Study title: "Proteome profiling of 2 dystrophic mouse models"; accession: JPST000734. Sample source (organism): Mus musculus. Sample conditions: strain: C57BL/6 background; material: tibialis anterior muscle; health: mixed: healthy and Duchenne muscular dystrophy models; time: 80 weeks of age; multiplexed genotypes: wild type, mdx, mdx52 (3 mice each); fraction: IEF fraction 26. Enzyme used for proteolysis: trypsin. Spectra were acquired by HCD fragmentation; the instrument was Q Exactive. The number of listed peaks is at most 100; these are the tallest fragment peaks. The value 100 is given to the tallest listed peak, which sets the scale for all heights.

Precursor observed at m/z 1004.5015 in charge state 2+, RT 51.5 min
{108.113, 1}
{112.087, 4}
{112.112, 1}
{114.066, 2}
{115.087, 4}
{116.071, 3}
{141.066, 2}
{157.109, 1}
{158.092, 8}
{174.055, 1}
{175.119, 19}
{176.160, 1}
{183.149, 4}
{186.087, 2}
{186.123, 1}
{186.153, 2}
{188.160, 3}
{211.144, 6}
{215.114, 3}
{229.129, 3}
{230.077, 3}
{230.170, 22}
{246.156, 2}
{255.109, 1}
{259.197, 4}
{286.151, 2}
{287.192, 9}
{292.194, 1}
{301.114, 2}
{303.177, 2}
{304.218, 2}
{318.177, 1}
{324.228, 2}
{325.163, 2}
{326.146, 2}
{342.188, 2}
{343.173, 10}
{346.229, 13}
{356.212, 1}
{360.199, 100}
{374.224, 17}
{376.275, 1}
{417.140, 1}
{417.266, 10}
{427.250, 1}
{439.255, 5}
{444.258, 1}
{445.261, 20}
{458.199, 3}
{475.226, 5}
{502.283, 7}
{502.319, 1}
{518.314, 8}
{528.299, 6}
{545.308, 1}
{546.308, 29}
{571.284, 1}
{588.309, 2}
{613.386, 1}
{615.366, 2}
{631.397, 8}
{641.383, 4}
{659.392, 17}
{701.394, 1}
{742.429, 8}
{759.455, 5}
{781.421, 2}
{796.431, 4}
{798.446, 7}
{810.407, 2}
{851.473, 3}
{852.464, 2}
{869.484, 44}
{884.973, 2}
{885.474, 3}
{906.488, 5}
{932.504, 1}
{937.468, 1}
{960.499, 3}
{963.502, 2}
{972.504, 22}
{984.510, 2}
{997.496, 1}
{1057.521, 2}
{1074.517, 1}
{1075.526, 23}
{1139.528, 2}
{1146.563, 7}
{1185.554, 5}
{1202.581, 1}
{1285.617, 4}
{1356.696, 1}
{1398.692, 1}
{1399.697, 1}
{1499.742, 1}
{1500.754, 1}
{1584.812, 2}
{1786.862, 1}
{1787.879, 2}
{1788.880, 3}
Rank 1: (tmt)-GSATLM(ox)W(diox)DAPLLDGGAR
Posterior probability: 0.90
Calculated monoisotopic mass: 2006.9934 Da | Cleavages seen: 16 of 16 | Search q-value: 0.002 | Protein's organism: Mus musculus | Precursor neutral mass: 2006.988 Da | Residues whose order the peaks leave open: none
Matched peaks: y1+ 175.119, y2+ 246.156, y3+ 303.177, y4+ 360.199, y5+ 475.226, y6+ 588.309, y7+ 701.394, y8+ 798.446, y9+ 869.484, y10+ 984.510, y11+ 1202.581, b1+ 287.192, b2+ 374.224, b3+ 445.261, b4+ 546.308, b5+ 659.392, b8+ 1139.528, y1-H2O+ 157.109, y1-NH3+ 158.092, y2-NH3+ 229.129, y3-NH3+ 286.151, y4-H2O+ 342.188, y4-NH3+ 343.173, y5-NH3+ 458.199, y6-NH3+ 571.284, y8-NH3+ 781.421, y9-H2O+ 851.473, y9-NH3+ 852.464, y11-NH3+ 1185.554, y12-CH4SO+ 1285.617, y13-CH4SO+ 1398.692, y14-CH4SO+ 1499.742, b2-H2O+ 356.212, b3-H2O+ 427.250, b4-H2O+ 528.299, b5-H2O+ 641.383, b6-CH4SO+ 742.429, b7-CH4SO+ 960.499, b8-CH4SO+ 1075.526, b9-CH4SO+ 1146.563, b11-CH4SO+ 1356.696, b13-CH4SO+ 1584.812, a1+ 259.197, a2+ 346.229, a3+ 417.266, a4+ 518.314, a5+ 631.397, precursor-CH4SO++ 972.504, int. PL-CO 183.149, int. GGA 186.087, int. PL 211.144, int. DGG 230.077, int. DGGA 301.114, int. PLL 324.228, int. PLLD 439.255, imm(R-NH3) 112.087, tag ion 230.170, y13-CH4SO+ iso1 1399.697, y14-CH4SO+ iso1 1500.754